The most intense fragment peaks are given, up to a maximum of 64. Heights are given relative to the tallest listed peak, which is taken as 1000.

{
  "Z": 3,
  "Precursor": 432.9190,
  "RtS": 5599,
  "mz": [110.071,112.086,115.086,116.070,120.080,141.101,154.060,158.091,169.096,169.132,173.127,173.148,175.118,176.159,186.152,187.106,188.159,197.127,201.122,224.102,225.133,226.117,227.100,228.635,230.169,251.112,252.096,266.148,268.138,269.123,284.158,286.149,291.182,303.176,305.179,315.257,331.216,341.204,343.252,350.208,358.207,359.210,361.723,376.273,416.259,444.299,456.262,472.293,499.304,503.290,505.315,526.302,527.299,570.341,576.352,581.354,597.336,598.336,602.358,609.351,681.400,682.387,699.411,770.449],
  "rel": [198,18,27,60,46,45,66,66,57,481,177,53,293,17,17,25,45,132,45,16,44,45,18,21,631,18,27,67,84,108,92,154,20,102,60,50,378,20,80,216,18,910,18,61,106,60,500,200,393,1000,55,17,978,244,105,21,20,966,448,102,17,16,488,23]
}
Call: [TMT6plex]-EPAAPVSIQR
Match confidence: very strong, 99%
Mods: a TMT 6/10/11-plex tag on the N-terminus; Error: -3.7 ppm; Share of listed intensity explained: 84%; Bond coverage: 9 of 9
Fragment assignments: 175.118 [y1 +R], 303.176 [y2 +Q], 416.259 [y3 +I], 503.290 [y4 +S], 602.358 [y5 +V], 699.411 [y6 +P], 350.208 [y6++], 770.449 [y7 +A], 359.210 [b1 +[TMT6plex]-E], 456.262 [b2 +P], 527.299 [b3 +A], 598.336 [b4 +A], 158.091 [y1-NH3], 286.149 [y2-NH3], 681.400 [y6-H2O], 682.387 [y6-NH3], 341.204 [y6-H2O++], 331.216 [a1], 499.304 [a3], 570.341 [a4], 141.101 [internal PA-CO], 169.096 [internal PA], 169.132 [internal PV-CO], 173.127 [internal SI-CO], 187.106 [internal VS], 197.127 [internal PV], 201.122 [internal SI], 266.148 [internal PVS-H2O], 284.158 [internal PVS], 112.086 [imm. R-NH3], 230.169 [tag ion]

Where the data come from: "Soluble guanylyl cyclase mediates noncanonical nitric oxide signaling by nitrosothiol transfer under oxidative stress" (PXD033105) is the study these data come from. Species listed for the study: Mus musculus and Rattus norvegicus. The enzyme used for digestion was trypsin. Spectrometer: Q Exactive HF.